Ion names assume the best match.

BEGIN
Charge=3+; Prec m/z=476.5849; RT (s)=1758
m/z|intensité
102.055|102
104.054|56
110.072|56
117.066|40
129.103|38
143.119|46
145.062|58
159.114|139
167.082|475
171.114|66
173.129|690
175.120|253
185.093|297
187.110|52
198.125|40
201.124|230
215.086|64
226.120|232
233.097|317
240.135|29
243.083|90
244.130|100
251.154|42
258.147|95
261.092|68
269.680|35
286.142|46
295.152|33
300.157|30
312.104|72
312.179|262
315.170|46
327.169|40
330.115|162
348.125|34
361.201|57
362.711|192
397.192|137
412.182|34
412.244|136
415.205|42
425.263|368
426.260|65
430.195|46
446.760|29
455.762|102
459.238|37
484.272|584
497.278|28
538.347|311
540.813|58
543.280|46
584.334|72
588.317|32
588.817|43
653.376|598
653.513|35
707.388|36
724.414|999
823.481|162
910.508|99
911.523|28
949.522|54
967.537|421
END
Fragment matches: 102.055 [a1] | 104.054 [M immonium] | 110.072 [H immonium] | 117.066 [int GS-28] | 143.119 [int LG-28] | 145.062 [int GS] | 159.114 [int SV-28] | 171.114 [int LG] | 173.129 [int SL-28] | 175.120 [y1] | 187.110 [int SV] | 201.124 [int SL] | 226.120 [int GSV-18] | 233.097 [a2] | 240.135 [int SLG-18] | 243.083 [b2-18] | 244.130 [int GSV] | 251.154 [int IH] | 258.147 [int SLG] | 261.092 [b2] | 269.680 [y4^2] | 286.142 [int VAD] | 295.152 [y2-17] | 300.157 [int ADI] | 312.179 [y2] | 315.170 [int GSVA] | 330.115 [b3-18] | 348.125 [b3] | 362.711 [y6^2] | 412.244 [y7^2] | 425.263 [y3] | 446.760 [y8-18^2] | 455.762 [y8^2] | 484.272 [y9^2] | 538.347 [y4] | 540.813 [y10^2] | 584.334 [y11^2] | 653.376 [y5] | 707.388 [y6-17] | 724.414 [y6] | 823.481 [y7] | 910.508 [y8] | 949.522 [y9-18] | 967.537 [y9]
Ranking: {"EMSLGSVADIIHR": "99%"}
Modified residues: none | Monoisotopic mass: 1426.7238 Da | Precursor mass error: +6.3 ppm | Intensity explained: 82% | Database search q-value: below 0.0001 | From protein: ATP-dependent 6-phosphofructokinase (pfkA, A0A8S0Y2V6) | Measured neutral mass: 1426.733 Da

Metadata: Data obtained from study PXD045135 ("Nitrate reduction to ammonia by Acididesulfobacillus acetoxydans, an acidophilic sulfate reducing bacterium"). The sample analysed here came from Acididesulfobacillus acetoxydans. Recorded for this sample: strain: DSM 29876; material: cells; medium: anoxic basal medium with glycerol and yeast extract; time: mid-exponential phase; treatment: nitrate as electron acceptor (20 mM nitrate). Digestion: trypsin. Data were collected with HCD fragmentation on Orbitrap Exploris 480.